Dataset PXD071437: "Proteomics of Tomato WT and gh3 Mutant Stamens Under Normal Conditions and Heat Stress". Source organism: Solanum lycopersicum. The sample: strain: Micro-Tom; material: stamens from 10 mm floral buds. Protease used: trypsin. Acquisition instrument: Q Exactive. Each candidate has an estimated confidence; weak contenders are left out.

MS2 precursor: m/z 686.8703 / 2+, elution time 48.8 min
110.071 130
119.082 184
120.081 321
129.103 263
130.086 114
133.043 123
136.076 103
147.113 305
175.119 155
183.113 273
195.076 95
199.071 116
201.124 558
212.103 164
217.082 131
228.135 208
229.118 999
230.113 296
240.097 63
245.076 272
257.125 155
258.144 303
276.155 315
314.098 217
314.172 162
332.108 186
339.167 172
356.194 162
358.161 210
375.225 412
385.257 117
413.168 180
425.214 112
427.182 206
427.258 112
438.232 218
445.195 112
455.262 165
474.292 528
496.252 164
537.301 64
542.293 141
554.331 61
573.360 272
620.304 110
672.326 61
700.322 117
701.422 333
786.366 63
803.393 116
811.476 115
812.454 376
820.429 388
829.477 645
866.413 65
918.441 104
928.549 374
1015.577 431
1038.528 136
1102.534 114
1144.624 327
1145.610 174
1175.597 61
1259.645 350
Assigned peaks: {"y1": 147.113, "y2": 276.155, "y3": 375.225, "y4": 474.292, "y5": 573.360, "y6": 701.422, "y7": 829.477, "y8": 928.549, "y9": 1015.577, "y10": 1144.624, "y11": 1259.645, "b2": 229.118, "b3": 358.161, "b4": 445.195, "b6": 672.326, "y1-18": 129.103, "y1-17": 130.086, "y2-18": 258.144, "y7-18": 811.476, "y7-17": 812.454, "b4-18": 427.182, "a2": 201.124, "int. ES-18": 199.071, "int. ES": 217.082, "int. VQ": 228.135, "int. DE": 245.076, "int. QQ": 257.125, "int. DES-18": 314.098, "int. DES": 332.108, "int. VQQ": 356.194, "int. VVVE": 427.258, "int. VQQV": 455.262}
What it could be: {"IDESVQQVVVEK": "firm"}
Modified residues: none; Monoisotopic mass: 1371.7246 Da; Explained intensity: 66%; Cleavages seen: 11 of 11; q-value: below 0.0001; From protein: ADF-H domain-containing protein (LOC101251338, A0A3Q7ICI7); Residues the ladder does not order: none